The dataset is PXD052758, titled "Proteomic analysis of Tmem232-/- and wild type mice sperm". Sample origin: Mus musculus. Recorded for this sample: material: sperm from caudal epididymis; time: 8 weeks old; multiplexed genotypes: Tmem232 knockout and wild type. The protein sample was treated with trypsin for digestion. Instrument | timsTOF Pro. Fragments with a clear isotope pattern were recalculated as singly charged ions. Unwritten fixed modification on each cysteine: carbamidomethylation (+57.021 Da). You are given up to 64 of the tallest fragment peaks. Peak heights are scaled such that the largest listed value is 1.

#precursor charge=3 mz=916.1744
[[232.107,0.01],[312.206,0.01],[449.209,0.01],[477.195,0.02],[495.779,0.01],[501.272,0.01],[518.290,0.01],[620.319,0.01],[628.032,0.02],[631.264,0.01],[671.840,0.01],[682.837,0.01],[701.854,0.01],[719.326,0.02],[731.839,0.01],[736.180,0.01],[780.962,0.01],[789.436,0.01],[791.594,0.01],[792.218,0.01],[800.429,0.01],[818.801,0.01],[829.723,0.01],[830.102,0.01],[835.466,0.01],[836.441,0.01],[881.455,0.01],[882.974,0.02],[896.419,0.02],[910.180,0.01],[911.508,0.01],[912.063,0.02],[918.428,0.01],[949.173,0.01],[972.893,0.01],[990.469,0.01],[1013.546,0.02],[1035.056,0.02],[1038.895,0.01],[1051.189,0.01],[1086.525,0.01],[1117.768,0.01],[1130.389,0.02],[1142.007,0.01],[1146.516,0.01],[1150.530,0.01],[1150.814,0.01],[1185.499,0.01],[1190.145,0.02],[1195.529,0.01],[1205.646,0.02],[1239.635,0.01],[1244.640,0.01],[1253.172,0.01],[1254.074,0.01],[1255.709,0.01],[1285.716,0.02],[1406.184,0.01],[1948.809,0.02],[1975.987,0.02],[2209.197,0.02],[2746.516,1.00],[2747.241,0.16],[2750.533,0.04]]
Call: KLQGIMELLGSIPKPEPVTDVSAPAR (60%)
Matched peaks:
y5	501.272
y24^2	1253.172
b7	800.429
y24-NH3^2	1244.640
prec-H2O^3	910.180
prec	2746.516